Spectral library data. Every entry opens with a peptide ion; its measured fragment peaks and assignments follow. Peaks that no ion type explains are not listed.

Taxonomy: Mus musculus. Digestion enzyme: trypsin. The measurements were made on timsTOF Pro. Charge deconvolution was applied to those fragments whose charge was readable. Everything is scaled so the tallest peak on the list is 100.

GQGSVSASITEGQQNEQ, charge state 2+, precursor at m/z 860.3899
390.16;35 <y3>, 429.21;43 <b5>
500.21;32 <y4-H2O>, 501.19;28 <y4-NH3>
516.24;26 <b6>, 518.22;63 <y4>
587.27;54 <b7>, 629.25;23 <y5-NH3>
646.27;26 <y5>, 686.27;96 <y6-NH3>
703.30;74 <y6>, 759.40;24 <a9>
769.38;81 <b9-H2O>, 787.39;88 <b9>
832.34;42 <y7>, 870.43;50 <b10-H2O>
916.36;61 <y8-NH3>, 933.39;100 <y8>
999.48;31 <b11-H2O>, 1046.48;40 <y9>
Assignment confidence: confident, 99%

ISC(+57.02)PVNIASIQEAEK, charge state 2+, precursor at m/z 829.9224
343.14;52 <b3-H2O>, 459.21;14 <y4-NH3>
604.29;19 <y5>, 654.28;19 <b6-NH3>
729.87;62 <y13^2+>, 804.41;23 <y7>
855.43;10 <b8>, 875.45;100 <y8>
988.53;25 <y9>, 1102.57;60 <y10>
1298.70;56 <y12>
Assignment confidence: confident, 99%